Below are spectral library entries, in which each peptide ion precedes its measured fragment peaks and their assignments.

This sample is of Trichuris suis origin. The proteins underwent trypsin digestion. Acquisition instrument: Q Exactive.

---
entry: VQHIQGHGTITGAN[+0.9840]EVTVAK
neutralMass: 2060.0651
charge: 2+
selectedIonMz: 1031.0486
peaks:
  - [147.11, 21.7, "y1"]
  - [168.07, 12.0]
  - [175.12, 13.6]
  - [201.12, 13.0, "y2-NH3"]
  - [204.09, 24.8]
  - [209.04, 15.9]
  - [218.15, 34.2, "y2"]
  - [223.16, 15.8, "internal HI-CO"]
  - [228.14, 10.1, "b2"]
  - [251.15, 15.5, "internal HI"]
  - [317.22, 23.7, "y3"]
  - [361.20, 10.5]
  - [365.19, 100.0, "b3"]
  - [379.21, 10.5, "internal QHI"]
  - [407.21, 12.0]
  - [418.27, 47.2, "y4"]
  - [478.28, 33.6, "b4"]
  - [517.33, 17.7, "y5"]
  - [606.34, 20.9, "b5"]
  - [646.38, 15.8, "y6"]
  - [650.84, 14.0, "b13 2+"]
  - [659.32, 11.7]
  - [707.87, 10.2]
  - [708.37, 30.5, "b14 2+"]
  - [750.37, 14.7]
  - [761.41, 14.2, "y7"]
  - [763.88, 12.2, "b15-H2O 2+"]
  - [764.38, 14.2, "b15-H2O 2+ iso1"]
  - [772.40, 25.7]
  - [772.88, 74.2, "b15 2+"]
  - [800.41, 31.9, "b7"]
  - [822.42, 23.5, "b16 2+"]
  - [855.43, 18.5]
  - [863.94, 59.4, "b17-H2O 2+"]
  - [872.94, 25.7, "b17 2+"]
  - [889.47, 11.6, "y9"]
  - [893.44, 11.1]
  - [913.48, 15.2, "b18-H2O 2+"]
  - [917.48, 36.8, "y18 2+"]
  - [958.49, 15.8, "b9"]
  - [963.37, 14.6]
  - [989.53, 11.8]
  - [990.53, 17.8]
  - [1022.05, 20.4, "prec-H2O 2+"]
  - [1071.58, 19.3, "b10"]
  - [1189.55, 16.0]
  - [1260.68, 10.7]
  - [1261.68, 28.5, "y13"]
  - [1300.67, 15.1, "b13"]
  - [1301.68, 15.7, "b13 iso1"]
  - [1398.74, 19.5, "y14"]
  - [1415.71, 13.8, "b14"]
  - [1416.74, 14.0]
  - [1442.66, 13.6]
  - [1455.77, 31.7, "y15"]
  - [1456.75, 17.0]
  - [1460.67, 17.8]
  - [1461.65, 13.0]
  - [1544.77, 16.8, "b15"]
  - [1565.81, 15.8, "y16-H2O"]
  - [1566.80, 19.8, "y16-NH3"]
  - [1583.81, 16.9, "y16"]
  - [1643.81, 16.2, "b16"]
  - [1696.88, 13.4, "y17"]
Assignment confidence: 99%

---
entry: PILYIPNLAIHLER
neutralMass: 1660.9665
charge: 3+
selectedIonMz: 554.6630
peaks:
  - [120.08, 100.0]
  - [129.10, 28.2]
  - [130.09, 15.6]
  - [131.12, 8.2]
  - [136.08, 39.5, "Imm-Y"]
  - [141.10, 6.2]
  - [147.11, 25.8]
  - [159.09, 8.0]
  - [166.09, 6.3]
  - [173.13, 11.6]
  - [175.12, 28.4, "y1"]
  - [183.15, 79.1, "a2"]
  - [199.18, 6.8]
  - [200.14, 7.6]
  - [201.12, 6.9]
  - [202.07, 7.9]
  - [209.02, 7.5]
  - [209.14, 6.1]
  - [211.14, 39.7, "b2"]
  - [212.05, 6.2]
  - [212.10, 28.3]
  - [218.15, 29.6]
  - [220.08, 6.9]
  - [227.18, 10.1]
  - [229.04, 15.4]
  - [233.16, 22.4]
  - [237.13, 6.0]
  - [240.05, 7.6]
  - [244.17, 6.8]
  - [246.06, 16.2]
  - [249.16, 43.5]
  - [251.15, 7.9]
  - [261.16, 7.2]
  - [276.13, 8.6]
  - [277.15, 35.5]
  - [279.17, 6.6]
  - [317.22, 12.9]
  - [324.23, 15.0, "b3"]
  - [325.19, 11.6, "internal IPN"]
  - [378.13, 30.7]
  - [388.17, 9.3]
  - [417.25, 8.7, "y3"]
  - [457.21, 7.0]
  - [459.30, 6.5, "a4"]
  - [464.29, 16.4]
  - [477.20, 11.2]
  - [487.29, 12.3, "b4"]
  - [490.19, 13.1]
  - [531.81, 27.3, "y9 2+"]
  - [548.24, 6.4]
  - [573.33, 21.4]
  - [579.32, 15.5]
  - [667.39, 25.9, "y5"]
  - [686.42, 19.6]
  - [694.34, 73.9]
  - [738.43, 28.7, "y6"]
  - [833.49, 14.3]
  - [848.47, 10.3]
  - [851.51, 16.1, "y7"]
  - [965.56, 12.9, "y8"]
  - [966.55, 6.0]
  - [996.41, 28.1]
  - [1062.61, 69.8, "y9"]
  - [1079.59, 12.9]
Assignment confidence: 99%

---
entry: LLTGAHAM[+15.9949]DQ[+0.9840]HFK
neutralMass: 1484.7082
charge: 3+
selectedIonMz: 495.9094
peaks:
  - [104.05, 7.0, "Imm-M"]
  - [110.07, 100.0, "Imm-H"]
  - [115.09, 5.5]
  - [120.08, 23.7, "Imm-F"]
  - [129.10, 58.4, "y1-H2O"]
  - [130.09, 30.6, "y1-NH3"]
  - [133.04, 14.8]
  - [136.08, 8.9]
  - [147.11, 42.7, "y1"]
  - [148.18, 5.2]
  - [159.08, 9.7, "internal TG"]
  - [159.09, 7.6]
  - [173.13, 5.6]
  - [175.12, 13.7]
  - [181.11, 6.3, "internal AH-CO"]
  - [185.17, 10.0]
  - [193.11, 13.9]
  - [199.18, 90.2, "a2"]
  - [209.10, 9.3, "internal AH"]
  - [212.10, 7.0]
  - [227.18, 18.3, "b2"]
  - [266.12, 6.7, "internal GAH"]
  - [267.11, 6.6, "internal Q[+0.9840]H"]
  - [269.11, 10.1]
  - [276.17, 7.0, "y2-H2O"]
  - [285.14, 6.1, "internal HF"]
  - [288.20, 6.8]
  - [294.18, 29.8, "y2"]
  - [307.14, 8.5]
  - [339.18, 9.2]
  - [367.17, 11.6, "internal TGAH"]
  - [378.18, 9.9]
  - [385.22, 5.9]
  - [431.24, 8.4, "y3"]
  - [438.21, 10.8]
  - [451.69, 8.3]
  - [469.20, 5.6]
  - [469.70, 11.9]
  - [483.73, 17.3]
  - [515.73, 14.2, "y8 2+"]
  - [542.27, 6.1, "y4-H2O"]
  - [543.24, 6.7]
  - [551.24, 5.4, "y9 2+"]
  - [560.29, 11.5, "y4"]
  - [579.75, 9.6, "y10 2+"]
  - [580.27, 8.7]
  - [597.78, 6.9]
  - [598.28, 23.9, "y11-CH4SO 2+"]
  - [613.33, 37.8]
  - [630.28, 25.9, "y11 2+"]
  - [635.27, 6.6]
  - [636.28, 7.2]
  - [654.82, 5.4]
  - [684.31, 8.7]
  - [684.36, 11.8]
  - [700.27, 7.2]
  - [723.40, 8.2]
  - [758.35, 14.6, "y6-CH4SO"]
  - [814.36, 6.3]
  - [816.40, 10.3]
  - [829.40, 17.0]
  - [830.38, 8.5]
  - [844.40, 7.0]
  - [893.38, 16.9, "y7"]
Assignment confidence: 98%